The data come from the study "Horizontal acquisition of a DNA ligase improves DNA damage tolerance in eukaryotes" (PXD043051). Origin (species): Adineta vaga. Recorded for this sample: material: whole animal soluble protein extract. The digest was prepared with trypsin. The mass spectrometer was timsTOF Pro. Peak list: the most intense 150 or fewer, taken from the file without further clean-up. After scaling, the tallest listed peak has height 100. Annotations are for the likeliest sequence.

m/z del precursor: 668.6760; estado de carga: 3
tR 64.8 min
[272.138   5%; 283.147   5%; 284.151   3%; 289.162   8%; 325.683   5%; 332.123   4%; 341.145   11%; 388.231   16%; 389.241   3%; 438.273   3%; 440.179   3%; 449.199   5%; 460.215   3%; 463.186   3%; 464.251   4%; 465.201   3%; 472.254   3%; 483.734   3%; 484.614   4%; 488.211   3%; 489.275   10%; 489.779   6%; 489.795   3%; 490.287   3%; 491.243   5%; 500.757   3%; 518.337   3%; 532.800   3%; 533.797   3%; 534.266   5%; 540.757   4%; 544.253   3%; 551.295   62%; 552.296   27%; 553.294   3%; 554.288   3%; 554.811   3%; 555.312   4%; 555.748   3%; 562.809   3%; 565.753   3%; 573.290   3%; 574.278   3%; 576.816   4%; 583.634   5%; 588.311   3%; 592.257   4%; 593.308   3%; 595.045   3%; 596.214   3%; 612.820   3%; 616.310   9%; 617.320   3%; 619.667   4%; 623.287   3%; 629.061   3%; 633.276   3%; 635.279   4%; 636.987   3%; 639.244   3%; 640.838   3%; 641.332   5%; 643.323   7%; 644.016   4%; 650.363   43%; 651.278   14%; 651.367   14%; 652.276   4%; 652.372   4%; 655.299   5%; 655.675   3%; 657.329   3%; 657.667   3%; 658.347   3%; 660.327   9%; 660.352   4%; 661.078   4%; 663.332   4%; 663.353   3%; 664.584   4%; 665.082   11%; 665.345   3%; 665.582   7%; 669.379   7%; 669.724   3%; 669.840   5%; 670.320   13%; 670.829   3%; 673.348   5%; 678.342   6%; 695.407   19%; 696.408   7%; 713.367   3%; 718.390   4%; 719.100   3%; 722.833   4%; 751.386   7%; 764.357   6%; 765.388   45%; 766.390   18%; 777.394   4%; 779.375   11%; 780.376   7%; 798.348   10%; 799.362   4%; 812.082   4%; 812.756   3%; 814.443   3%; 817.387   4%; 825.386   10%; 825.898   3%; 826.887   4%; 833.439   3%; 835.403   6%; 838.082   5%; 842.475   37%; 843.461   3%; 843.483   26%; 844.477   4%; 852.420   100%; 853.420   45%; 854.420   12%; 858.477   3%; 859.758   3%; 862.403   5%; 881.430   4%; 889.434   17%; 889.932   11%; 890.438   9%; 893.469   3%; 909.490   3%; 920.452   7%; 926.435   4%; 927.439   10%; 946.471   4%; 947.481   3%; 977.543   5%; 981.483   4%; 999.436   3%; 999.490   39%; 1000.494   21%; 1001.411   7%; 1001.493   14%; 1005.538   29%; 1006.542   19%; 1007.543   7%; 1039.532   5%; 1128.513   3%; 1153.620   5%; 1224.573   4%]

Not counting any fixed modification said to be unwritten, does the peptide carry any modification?
None to report.

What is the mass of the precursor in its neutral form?
A neutral mass of 2003.006 Da follows from (m/z − 1.00728) × 3.

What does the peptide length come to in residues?
Length: 17 residues.

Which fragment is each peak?
272.138 is y2-NH3 | 289.162 is y2 | 325.683 is y5++ | 341.145 is internal PGGE | 388.231 is y3 | 440.179 is internal EFY | 465.201 is internal SDVY | 488.211 is internal PGGEF | 491.243 is y8-H2O++ | 534.266 is y4-NH3 | 551.295 is y4 | 552.296 is y4 iso1 | 650.363 is y5 | 651.278 is internal PGGEFY | 651.367 is y5 iso1 | 652.276 is internal PGGEFY iso1 | 652.372 is y5 iso2 | 695.407 is b7 | 696.408 is b7 iso1 | 765.388 is y6 | 766.390 is y6 iso1 | 825.386 is y14++ | 835.403 is y7-NH3 | 842.475 is b8 | 843.483 is b8 iso1 | 852.420 is y7 | 853.420 is y7 iso1 | 854.420 is y7 iso2 | 889.434 is y15++ | 889.932 is y15++ iso1 | 890.438 is y15++ iso2 | 977.543 is a9 | 981.483 is y8-H2O | 999.490 is y8 | 1000.494 is y8 iso1 | 1001.493 is y8 iso2 | 1005.538 is b9 | 1006.542 is b9 iso1 | 1007.543 is b9 iso2

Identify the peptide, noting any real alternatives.
1. ILKPGGEFYFSDVYVNR (99%)

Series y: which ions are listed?
y2, y3, y4, y5, y6, y7, y8, y14 and y15.